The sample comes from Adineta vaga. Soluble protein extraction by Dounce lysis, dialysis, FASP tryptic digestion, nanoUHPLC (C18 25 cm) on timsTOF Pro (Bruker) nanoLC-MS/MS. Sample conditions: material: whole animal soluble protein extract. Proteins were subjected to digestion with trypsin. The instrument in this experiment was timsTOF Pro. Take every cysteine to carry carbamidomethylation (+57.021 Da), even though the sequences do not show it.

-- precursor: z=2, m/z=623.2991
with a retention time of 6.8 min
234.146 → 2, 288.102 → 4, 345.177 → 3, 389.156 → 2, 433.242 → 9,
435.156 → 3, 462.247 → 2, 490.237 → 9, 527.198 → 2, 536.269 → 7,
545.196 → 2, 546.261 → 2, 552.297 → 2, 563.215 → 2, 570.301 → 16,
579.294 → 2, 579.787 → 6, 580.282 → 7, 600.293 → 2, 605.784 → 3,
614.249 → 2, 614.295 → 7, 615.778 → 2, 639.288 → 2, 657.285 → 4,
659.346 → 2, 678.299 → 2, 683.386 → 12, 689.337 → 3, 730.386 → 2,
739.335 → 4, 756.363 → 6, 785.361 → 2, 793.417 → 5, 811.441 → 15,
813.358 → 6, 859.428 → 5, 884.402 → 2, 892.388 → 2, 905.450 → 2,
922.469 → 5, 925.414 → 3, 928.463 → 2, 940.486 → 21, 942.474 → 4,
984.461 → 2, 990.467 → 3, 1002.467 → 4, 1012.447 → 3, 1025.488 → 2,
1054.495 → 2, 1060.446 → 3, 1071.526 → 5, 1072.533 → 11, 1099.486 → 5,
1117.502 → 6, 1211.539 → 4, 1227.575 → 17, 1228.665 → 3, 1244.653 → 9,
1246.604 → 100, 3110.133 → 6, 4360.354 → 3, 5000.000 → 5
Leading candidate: SSMEQLHAQSK
Probability: 99%
Elemental formula: C50H84N16O19S; Calculated mass: 1244.5819 Da; Precursor error: +1.4 ppm; Explained intensity: 35%; Cleavages seen: 10 of 10; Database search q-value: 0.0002; Precursor neutral mass: 1244.584 Da
Explained peaks: y8 = 940.49, y5 = 570.30, y7 = 811.44, y6 = 683.39, y4 = 433.24, y9^2 = 536.27, p-H2O^2 = 614.30, b7 = 813.36, y10^2 = 579.79, b10 = 1099.49, y9 = 1071.53, y8-H2O = 922.47, b3-H2O = 288.10, b4 = 435.16, b9 = 1012.45, y3-NH3 = 345.18, y9-NH3 = 1054.50, b8 = 884.40, a9 = 984.46, a7 = 785.36, b5 = 563.22, y2 = 234.15